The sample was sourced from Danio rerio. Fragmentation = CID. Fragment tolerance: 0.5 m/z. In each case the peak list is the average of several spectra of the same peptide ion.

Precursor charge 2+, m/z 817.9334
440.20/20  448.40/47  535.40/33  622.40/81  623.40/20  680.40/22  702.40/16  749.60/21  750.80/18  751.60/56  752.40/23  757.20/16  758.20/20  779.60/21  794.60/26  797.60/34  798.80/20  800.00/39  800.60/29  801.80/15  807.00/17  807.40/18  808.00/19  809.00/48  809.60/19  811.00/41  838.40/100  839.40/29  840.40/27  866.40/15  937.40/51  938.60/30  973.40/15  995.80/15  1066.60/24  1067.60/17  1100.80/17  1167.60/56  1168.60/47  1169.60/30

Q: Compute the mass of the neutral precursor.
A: Result 1633.852 Da; calc: (m/z − 1.00728) × 2.

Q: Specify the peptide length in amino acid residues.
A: The peptide has 16 residues.

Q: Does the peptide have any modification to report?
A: No modification to report.

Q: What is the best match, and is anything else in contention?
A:
#1 LGIAITEVSESSSVSR, 99%

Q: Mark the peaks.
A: y4 = 448.40, y5 = 535.40, y6 = 622.40, y6 isotope = 623.40, b7-H2O = 680.40, y7 = 751.60, y7 isotope = 752.40, b8-H2O = 779.60, b8 = 797.60, precursor-H2O²⁺ = 809.00, y8 = 838.40, y8 isotope = 839.40, y9 = 937.40, y9 isotope = 938.60, y10 = 1066.60, y10 isotope = 1067.60, b11 = 1100.80, y11 = 1167.60, y11 isotope = 1168.60

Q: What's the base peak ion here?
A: That's y8 at m/z 838.40, in other words the last 8 residues (SESSSVSR), charge 1+.

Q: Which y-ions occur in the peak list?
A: y4, y5, y6, y7, y8, y9, y10 and y11.